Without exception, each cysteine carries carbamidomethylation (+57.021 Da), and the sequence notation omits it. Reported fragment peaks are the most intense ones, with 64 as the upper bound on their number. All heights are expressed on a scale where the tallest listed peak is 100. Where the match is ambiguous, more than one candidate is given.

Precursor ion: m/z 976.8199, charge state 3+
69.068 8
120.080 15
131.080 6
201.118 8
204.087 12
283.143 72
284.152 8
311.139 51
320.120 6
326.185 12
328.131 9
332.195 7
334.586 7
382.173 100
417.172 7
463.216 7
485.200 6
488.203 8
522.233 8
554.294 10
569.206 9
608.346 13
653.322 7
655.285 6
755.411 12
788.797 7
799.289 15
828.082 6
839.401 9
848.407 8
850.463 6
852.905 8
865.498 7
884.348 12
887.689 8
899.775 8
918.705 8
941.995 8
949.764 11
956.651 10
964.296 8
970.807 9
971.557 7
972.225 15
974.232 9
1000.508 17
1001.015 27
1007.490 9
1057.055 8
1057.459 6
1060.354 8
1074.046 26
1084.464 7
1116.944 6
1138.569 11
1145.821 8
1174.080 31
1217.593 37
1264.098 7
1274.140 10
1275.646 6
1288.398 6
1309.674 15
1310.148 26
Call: FYAISAEFPEFSNKDNTLVFQFSVK, probability 0.90
Mods: none | Mass error: -0.1 ppm | Bonds covered: 9 of 24 | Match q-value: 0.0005 | From protein: Calreticulin (L484_004111, W9RAX3) | Position in protein: 80-104
Assignments:
ion	m/z
F immonium	120.080
a2	283.143
b2	311.139
b3	382.173
y5	608.346
b6	653.322
y6	755.411
precursor-H2O 3+	970.807
y17 2+	1000.508
y17 2+ isotope	1001.015
y18 2+	1074.046
y19 2+	1138.569
y20 2+	1174.080
y21 2+	1217.593
y22 2+	1274.140
y23 2+	1309.674

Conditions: The origin of the sample is Morus alba. Recorded for this sample: material: suspension culture cells; extract: total protein, phenol extraction, tryptic digest; time: 72 h. Enzyme: trypsin. Spectra from 6550 iFunnel Q-TOF LC/MS, fragmentation method CID.